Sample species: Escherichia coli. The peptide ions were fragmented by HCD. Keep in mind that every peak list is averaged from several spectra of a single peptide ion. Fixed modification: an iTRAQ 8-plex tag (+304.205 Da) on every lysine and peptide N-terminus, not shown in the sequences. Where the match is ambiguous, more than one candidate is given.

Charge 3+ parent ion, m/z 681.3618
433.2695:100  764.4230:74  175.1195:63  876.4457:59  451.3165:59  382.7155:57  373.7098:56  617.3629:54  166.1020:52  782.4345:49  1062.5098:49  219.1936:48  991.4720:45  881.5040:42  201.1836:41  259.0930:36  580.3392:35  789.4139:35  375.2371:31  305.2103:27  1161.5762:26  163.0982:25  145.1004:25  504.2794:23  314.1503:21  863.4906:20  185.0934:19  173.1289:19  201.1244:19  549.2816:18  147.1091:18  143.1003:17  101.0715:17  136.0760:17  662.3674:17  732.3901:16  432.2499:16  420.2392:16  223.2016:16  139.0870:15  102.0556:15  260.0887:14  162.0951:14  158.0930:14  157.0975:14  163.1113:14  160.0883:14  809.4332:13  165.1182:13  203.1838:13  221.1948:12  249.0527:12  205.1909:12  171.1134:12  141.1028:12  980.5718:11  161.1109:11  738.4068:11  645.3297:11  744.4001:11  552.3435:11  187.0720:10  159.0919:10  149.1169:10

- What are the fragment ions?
  y1 at 175.1195 | y3 at 375.2371 | y4 at 504.2794 | y5 at 617.3629 | y6 at 732.3901 | y7 at 789.4139 | y8 at 876.4457 | y9 at 991.4720 | y10 at 1062.5098 | y11 at 1161.5762 | b1 at 433.2695 | b2 at 580.3392 | b4 at 782.4345 | b5 at 881.5040 | b6 at 980.5718 | y1-NH3 at 158.0930 | b4-H2O at 764.4230 | b5-H2O at 863.4906 | a2 at 552.3435 | internal-VA at 171.1134 | internal-TV-CO at 173.1289 | internal-AD at 187.0720 | internal-TV at 201.1244 | internal-DSG at 260.0887 | imm. Q at 101.0715 | imm. E at 102.0556 | whole tag at 305.2103

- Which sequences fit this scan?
  1. QFTTVVADSGDIESIR (prob. 99%)

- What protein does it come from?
  Transaldolase A (talA, P0A867), residues 9 to 24.

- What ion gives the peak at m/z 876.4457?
  For m/z 876.4457, the assignment is y8: the last 8 residues (SGDIESIR), charge 1+.

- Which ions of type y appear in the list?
  y1, y3, y4, y5, y6, y7, y8, y9, y10 and y11.